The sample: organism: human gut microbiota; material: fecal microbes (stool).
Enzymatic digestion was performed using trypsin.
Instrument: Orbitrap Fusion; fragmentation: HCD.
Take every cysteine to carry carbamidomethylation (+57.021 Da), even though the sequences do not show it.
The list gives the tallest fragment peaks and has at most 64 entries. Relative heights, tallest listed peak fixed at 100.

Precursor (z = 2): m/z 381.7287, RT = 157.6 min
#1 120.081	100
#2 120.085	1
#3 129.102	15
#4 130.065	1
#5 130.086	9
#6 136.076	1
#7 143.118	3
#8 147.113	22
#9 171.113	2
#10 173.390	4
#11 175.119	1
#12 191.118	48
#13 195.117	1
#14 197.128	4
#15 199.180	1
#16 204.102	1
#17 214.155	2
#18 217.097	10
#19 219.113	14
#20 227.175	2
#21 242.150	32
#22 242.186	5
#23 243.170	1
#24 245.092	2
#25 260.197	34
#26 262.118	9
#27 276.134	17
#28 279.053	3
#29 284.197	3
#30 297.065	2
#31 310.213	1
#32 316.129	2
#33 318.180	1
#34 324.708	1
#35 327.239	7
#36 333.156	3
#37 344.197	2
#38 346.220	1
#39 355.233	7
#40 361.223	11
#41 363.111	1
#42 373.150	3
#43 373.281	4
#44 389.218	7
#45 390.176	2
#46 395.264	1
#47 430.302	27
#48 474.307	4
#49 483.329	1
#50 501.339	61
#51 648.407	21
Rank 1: [Carbamyl]-AFAGLIK, 0.45 / [Carbamyl]-AFAGLLK, 0.45 / something else, 0.10
Mass alone cannot separate the I and L versions.
Peak labels under the best match:
| m/z | ion |
|---|---|
| 120.081 | immonium F |
| 501.339 | y5 |
| 191.118 | int. FA-CO |
| 260.197 | y2 |
| 242.150 | int. AGL |
| 430.302 | y4 |
| 147.113 | y1 |
| 648.407 | y6 |
| 276.134 | int. FAG |
| 129.102 | y1-H2O |
| 219.113 | int. FA |
| 130.086 | y1-NH3 |
| 262.118 | b2 |
| 355.233 | int. AGLI |
| 389.218 | int. FAGL |
| 242.186 | y2-H2O |
| 373.281 | y3 |
| 143.118 | int. GL-CO |
| 333.156 | b3 |
| 284.197 | int. GLI |
| 390.176 | b4 |
| 171.113 | int. GL |
| 227.175 | int. LI |
| 324.708 | y6 2+ |
| 199.180 | int. LI-CO |
| 243.170 | y2-NH3 |